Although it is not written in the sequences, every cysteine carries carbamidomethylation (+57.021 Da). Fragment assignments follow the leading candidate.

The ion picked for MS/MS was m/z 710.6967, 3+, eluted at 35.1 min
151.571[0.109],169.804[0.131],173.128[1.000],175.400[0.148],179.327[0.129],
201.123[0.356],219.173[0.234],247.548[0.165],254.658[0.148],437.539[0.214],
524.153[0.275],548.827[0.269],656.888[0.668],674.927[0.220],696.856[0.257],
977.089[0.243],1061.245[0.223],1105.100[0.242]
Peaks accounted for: 173.13 a2 | 201.12 b2 | 696.86 y11(2+)
Best hit: TVQFYVFMHFAEIQELK [low]

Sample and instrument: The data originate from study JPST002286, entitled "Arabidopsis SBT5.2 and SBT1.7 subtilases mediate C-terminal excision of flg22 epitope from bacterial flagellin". The proteins had been digested by trypsin. Instrument used: Q Exactive. Fragmentation used: HCD.